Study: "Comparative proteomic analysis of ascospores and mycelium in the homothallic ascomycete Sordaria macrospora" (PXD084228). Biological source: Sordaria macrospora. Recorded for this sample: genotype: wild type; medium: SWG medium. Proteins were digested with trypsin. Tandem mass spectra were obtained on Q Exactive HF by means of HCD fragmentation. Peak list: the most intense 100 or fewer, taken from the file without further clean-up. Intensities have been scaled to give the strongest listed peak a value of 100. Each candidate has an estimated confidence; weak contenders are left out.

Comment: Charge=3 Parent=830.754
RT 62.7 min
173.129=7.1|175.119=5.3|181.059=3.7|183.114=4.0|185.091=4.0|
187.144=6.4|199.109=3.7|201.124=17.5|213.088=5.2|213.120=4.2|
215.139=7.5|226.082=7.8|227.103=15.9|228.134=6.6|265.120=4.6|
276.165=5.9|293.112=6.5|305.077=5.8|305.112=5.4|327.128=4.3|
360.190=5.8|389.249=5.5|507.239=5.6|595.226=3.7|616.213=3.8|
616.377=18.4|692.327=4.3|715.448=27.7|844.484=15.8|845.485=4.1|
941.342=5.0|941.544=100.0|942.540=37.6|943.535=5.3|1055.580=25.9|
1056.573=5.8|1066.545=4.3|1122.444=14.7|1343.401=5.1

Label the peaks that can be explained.
173.129 internal-IS-CO, 175.119 y1, 183.114 internal-IS-H2O, 187.144 a2, 199.109 internal-PE-CO, 201.124 internal-IS, 215.139 b2, 227.103 internal-PE, 228.134 internal-LN, 265.120 internal-TY, 276.165 y2, 293.112 internal-YE, 360.190 b3-H2O, 389.249 y3, 507.239 b4, 616.377 y5, 692.327 b6, 715.448 y6, 844.484 y7, 845.485 y7 isotope, 941.544 y8, 942.540 y8 isotope, 943.535 y8 2nd isotope, 1055.580 y9, 1122.444 b10

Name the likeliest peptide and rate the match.
ITYEGQGEEDISLNPEVNLITR
Probability: 99%